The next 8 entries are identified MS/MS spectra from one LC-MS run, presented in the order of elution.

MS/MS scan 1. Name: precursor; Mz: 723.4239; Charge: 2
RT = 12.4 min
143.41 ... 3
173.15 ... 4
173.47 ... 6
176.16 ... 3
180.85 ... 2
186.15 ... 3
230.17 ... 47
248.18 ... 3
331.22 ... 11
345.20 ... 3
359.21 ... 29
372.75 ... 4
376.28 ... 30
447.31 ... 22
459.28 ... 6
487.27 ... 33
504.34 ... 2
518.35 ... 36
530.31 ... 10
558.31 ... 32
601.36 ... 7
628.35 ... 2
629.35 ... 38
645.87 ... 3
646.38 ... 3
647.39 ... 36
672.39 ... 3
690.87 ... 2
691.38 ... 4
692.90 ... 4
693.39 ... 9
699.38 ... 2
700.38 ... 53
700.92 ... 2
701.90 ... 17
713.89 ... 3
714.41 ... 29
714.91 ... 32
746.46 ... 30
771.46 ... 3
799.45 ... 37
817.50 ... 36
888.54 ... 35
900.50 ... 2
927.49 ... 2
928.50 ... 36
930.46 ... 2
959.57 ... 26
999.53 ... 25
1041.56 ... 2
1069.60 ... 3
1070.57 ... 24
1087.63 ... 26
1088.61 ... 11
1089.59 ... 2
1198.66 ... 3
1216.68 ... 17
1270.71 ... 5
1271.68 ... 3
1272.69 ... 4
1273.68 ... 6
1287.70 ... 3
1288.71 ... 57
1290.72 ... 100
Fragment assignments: 230.17 cleaved tag; 331.22 a1; 359.21 b1; 376.28 y1; 447.31 y2; 459.28 a2; 487.27 b2; 518.35 y3; 530.31 a3; 558.31 b3; 601.36 a4; 629.35 b4; 647.39 y4; 672.39 a5; 700.38 b5; 714.91 prec-17(2+); 746.46 y5; 771.46 a6; 799.45 b6; 817.50 y6; 888.54 y7; 900.50 a7; 928.50 b7; 959.57 y8; 999.53 b8; 1070.57 b9; 1087.63 y9
Top hit: (tmt)-EQAAAVEAAK(tmt)
ID confidence: 99%
Mass error: +2.8 ppm
Observed mass: 1444.833 Da
Order taken from the database: none

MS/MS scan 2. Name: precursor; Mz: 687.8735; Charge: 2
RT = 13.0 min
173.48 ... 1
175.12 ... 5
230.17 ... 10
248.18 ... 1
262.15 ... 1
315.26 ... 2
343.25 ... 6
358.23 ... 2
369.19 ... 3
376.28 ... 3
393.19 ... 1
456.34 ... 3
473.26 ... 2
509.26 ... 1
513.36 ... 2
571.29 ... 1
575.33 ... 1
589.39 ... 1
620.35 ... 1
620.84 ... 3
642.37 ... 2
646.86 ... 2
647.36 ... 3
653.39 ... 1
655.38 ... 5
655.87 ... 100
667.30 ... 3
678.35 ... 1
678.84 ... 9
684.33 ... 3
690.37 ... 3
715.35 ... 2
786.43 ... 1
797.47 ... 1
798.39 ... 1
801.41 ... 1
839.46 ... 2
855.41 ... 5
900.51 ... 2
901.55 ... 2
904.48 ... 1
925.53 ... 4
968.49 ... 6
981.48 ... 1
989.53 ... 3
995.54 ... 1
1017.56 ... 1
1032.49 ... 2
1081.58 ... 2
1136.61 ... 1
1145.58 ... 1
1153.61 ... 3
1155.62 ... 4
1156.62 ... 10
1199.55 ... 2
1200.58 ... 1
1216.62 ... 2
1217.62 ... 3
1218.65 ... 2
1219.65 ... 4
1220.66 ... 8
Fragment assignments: 175.12 y1; 230.17 cleaved tag; 315.26 a1; 343.25 b1; 369.19 y3-17; 456.34 b2; 513.36 b3; 571.29 y5; 655.87 prec-64(2+); 715.35 y7; 797.47 b7-64; 798.39 y8-64; 855.41 y9-64; 925.53 b8-64; 968.49 y10-64; 989.53 b8; 1032.49 y10
Top hit: (tmt)-LLGM(ox)GSGQPNR
ID confidence: 90%
Mass error: +2.6 ppm
Observed mass: 1373.732 Da
Order taken from the database: G5-S6, G7-Q8, P9-N10

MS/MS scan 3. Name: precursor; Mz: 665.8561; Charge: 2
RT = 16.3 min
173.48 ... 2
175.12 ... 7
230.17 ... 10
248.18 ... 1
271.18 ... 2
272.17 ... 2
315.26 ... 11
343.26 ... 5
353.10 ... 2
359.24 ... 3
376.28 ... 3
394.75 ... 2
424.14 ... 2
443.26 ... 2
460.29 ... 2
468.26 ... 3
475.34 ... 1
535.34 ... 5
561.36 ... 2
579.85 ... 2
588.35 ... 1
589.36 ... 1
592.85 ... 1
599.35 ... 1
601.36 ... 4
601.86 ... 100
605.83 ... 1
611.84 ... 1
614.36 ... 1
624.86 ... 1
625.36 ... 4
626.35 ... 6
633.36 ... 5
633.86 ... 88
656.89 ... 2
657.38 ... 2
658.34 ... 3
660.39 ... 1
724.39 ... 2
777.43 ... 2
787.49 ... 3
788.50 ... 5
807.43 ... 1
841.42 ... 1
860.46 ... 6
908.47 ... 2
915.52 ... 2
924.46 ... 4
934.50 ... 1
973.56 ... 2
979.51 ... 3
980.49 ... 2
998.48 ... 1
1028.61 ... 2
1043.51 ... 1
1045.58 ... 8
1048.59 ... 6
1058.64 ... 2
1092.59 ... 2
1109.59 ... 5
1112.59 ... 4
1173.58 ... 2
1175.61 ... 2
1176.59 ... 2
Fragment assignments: 175.12 y1; 230.17 cleaved tag; 271.18 y2-17; 315.26 a1; 343.26 b1; 359.24 y3; 443.26 y4-17; 460.29 y4; 589.36 b3-64; 614.36 y6-64; 625.36 a3; 633.86 prec-64(2+); 660.39 b4-64; 724.39 b4; 777.43 y7-64; 807.43 b5-64; 841.42 y7; 908.47 b6-64; 924.46 y8-64; 979.51 b7-64; 1043.51 b7
Top hit: (tmt)-IM(ox)YAM(ox)TAIR
ID confidence: 90%
Mass error: -0.8 ppm
Observed mass: 1329.698 Da
Order taken from the database: Y3-A4

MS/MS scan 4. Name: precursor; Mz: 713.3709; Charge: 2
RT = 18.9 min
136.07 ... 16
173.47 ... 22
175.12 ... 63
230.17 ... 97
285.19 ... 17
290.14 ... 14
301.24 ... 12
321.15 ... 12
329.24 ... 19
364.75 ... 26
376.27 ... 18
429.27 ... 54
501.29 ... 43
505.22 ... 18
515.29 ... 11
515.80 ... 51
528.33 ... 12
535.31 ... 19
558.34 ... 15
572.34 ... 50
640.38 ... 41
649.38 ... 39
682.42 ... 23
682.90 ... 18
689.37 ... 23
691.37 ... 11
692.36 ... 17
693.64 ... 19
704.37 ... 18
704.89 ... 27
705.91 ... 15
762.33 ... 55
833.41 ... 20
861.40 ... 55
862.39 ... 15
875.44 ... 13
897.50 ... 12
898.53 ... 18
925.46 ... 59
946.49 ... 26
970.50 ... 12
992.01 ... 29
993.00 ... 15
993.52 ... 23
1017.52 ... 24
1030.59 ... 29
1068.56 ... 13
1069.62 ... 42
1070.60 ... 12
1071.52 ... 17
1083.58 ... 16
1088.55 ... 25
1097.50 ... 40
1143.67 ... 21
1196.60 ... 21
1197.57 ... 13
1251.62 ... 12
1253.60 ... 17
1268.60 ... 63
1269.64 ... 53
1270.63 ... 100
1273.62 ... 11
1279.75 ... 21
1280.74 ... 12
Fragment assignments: 136.07 imm. Y; 175.12 y1; 230.17 cleaved tag; 301.24 a1; 321.15 y2-17; 329.24 b1; 501.29 b3; 689.37 b5; 875.44 b6; 925.46 y8; 946.49 b7; 1017.52 b8; 1088.55 b9; 1097.50 y10; 1251.62 b10
Top hit: (tmt)-VGDSTWAAAYR
ID confidence: 99%
Mass error: +1.5 ppm
Observed mass: 1424.727 Da
Order taken from the database: G2-D3, S4-T5

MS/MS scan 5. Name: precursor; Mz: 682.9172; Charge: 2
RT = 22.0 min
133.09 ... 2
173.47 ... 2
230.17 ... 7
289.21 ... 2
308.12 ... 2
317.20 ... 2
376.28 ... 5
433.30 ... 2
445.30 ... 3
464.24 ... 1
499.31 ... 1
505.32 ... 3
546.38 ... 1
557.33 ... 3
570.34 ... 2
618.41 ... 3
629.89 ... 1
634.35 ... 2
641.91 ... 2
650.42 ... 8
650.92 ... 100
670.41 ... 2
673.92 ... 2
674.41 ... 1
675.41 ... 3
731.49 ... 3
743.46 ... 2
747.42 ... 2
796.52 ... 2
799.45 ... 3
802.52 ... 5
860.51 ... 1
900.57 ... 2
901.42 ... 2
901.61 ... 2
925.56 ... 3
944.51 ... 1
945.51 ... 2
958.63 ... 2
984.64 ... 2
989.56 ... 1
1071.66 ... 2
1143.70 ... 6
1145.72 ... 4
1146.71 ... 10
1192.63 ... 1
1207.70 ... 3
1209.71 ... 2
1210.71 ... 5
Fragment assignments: 230.17 cleaved tag; 289.21 a1; 317.20 b1; 376.28 y1; 464.24 b2; 499.31 b3-64; 505.32 y2; 570.34 b4-64; 618.41 y3; 634.35 b4; 650.92 prec-64(2+); 673.92 prec-18(2+); 674.41 prec-17(2+); 731.49 y4; 747.42 b5; 796.52 b6-64; 802.52 y5; 860.51 b6; 901.61 y6; 925.56 b7-64; 989.56 b7
Top hit: (tmt)-SM(ox)VALLEK(tmt)
ID confidence: 99%
Mass error: +3.5 ppm
Observed mass: 1363.820 Da
Order taken from the database: none

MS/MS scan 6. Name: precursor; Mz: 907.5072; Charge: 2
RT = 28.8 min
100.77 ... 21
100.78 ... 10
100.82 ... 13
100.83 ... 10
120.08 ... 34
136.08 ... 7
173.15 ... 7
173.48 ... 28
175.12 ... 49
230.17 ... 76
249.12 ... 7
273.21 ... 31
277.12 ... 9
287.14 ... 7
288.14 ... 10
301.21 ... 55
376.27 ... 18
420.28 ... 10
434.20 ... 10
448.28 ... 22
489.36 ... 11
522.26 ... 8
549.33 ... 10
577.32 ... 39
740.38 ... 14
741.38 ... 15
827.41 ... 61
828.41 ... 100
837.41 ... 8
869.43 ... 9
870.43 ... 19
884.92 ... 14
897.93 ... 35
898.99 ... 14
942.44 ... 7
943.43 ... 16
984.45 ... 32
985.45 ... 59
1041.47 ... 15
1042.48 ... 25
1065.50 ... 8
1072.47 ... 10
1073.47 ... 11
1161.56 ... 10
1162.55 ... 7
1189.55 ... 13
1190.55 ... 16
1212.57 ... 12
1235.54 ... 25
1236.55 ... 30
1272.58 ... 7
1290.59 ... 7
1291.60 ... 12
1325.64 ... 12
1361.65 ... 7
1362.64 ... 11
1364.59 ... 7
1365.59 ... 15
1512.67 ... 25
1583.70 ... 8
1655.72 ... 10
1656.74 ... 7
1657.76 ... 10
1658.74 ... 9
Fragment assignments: 120.08 imm. F; 136.08 imm. Y; 230.17 cleaved tag; 376.27 y1; 489.36 y2; 837.41 b6; 898.99 prec-17(2+); 1065.50 b8; 1212.57 b9; 1325.64 b10
Top hit: (tmt)-GLC(cam)GGYNNFIIK(tmt)
ID confidence: 90%
Mass error: +2.0 ppm
Observed mass: 1813.000 Da
Order taken from the database: G1-Y6
Likely also present: (tmt)-AFEYEDGFTAFER [z=2] - 175.12 y1; 448.28 b2; 577.32 b3; 740.38 b4; 827.41 y7; 869.43 b5; 942.44 y8; 984.45 b6; 1041.47 b7

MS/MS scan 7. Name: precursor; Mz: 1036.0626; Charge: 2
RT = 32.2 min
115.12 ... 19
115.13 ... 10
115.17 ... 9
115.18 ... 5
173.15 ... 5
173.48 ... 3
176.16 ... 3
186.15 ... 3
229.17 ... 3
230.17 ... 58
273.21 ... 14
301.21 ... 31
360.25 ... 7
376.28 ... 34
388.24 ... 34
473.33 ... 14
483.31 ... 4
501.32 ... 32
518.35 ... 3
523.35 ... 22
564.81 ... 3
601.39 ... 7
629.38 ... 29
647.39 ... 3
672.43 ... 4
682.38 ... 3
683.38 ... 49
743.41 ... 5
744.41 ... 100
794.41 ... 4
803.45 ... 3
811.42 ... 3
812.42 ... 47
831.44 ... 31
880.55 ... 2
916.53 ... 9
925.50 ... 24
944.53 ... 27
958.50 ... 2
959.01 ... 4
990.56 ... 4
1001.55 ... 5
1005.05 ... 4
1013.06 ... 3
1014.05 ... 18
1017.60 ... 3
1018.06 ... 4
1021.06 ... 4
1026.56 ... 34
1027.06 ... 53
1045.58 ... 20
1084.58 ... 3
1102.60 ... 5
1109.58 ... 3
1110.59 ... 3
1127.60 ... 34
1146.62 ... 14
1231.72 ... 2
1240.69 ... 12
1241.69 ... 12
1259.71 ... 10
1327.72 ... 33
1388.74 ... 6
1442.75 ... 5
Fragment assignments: 230.17 cleaved tag; 273.21 a1; 301.21 b1; 360.25 a2; 376.28 y1; 388.24 b2; 473.33 a3; 483.31 b3-18; 501.32 b3; 523.35 y2; 601.39 a4; 629.38 b4; 683.38 y3; 744.41 b5; 794.41 y4-18; 803.45 a6; 812.42 y4; 831.44 b6; 916.53 a7; 925.50 y5; 944.53 b7; 1026.56 y6; 1027.06 prec-18(2+); 1045.58 b8; 1109.58 y7-18; 1110.59 y7-18 M+1; 1127.60 y7; 1146.62 b9; 1231.72 a10; 1240.69 y8; 1241.69 b10-18; 1259.71 b10; 1327.72 y9; 1388.74 b11; 1442.75 y10
Top hit: (tmt)-ASLQDSLTTIEC(cam)FK(tmt)
ID confidence: 99%
Mass error: +1.6 ppm
Observed mass: 2070.111 Da
Order taken from the database: none

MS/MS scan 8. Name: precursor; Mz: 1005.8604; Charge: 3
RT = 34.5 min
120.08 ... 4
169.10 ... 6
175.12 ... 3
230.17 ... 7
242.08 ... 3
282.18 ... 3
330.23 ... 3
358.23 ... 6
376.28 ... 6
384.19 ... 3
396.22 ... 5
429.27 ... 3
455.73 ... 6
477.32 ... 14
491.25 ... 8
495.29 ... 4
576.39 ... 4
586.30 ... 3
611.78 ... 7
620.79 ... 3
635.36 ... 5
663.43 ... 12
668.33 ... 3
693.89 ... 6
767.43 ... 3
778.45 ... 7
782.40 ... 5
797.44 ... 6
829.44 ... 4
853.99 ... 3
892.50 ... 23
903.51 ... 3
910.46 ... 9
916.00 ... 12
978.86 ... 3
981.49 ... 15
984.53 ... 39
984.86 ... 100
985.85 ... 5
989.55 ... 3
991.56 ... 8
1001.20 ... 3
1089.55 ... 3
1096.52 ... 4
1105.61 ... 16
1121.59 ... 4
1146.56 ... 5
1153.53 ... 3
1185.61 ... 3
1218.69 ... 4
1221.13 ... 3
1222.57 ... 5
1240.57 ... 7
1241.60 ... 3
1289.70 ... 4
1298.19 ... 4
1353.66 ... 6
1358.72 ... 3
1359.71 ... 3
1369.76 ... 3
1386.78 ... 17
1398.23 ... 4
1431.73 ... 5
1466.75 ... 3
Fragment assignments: 120.08 imm. F; 175.12 y1; 230.17 cleaved tag; 330.23 a1; 358.23 b1; 384.19 y3-17; 429.27 b2; 586.30 y5; 829.44 b10(2+); 916.00 y14(2+); 984.53 prec-64(3+); 984.86 prec-64(3+) M+1; 1089.55 y9; 1121.59 b8-64; 1146.56 y10; 1358.72 y12; 1359.71 y12 M+1
Top hit: (tmt)-QAM(ox)AFLYDK(tmt)DLVGNLFENAPER
ID confidence: 90%
Mass error: +0.5 ppm
Observed mass: 3014.559 Da
Order taken from the database: M3-D8, K9-D10, L11-V12, N14-E17, N18-E21

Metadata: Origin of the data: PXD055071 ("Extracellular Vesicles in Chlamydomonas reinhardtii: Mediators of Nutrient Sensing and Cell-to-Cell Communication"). The sample comes from Chlamydomonas reinhardtii. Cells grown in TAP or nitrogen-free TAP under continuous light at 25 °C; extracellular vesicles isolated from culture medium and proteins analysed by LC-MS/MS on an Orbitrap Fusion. Experimental condition: material: extracellular vesicles from culture medium. Digested with trypsin. Fragment spectra were generated by HCD and measured on Orbitrap Fusion.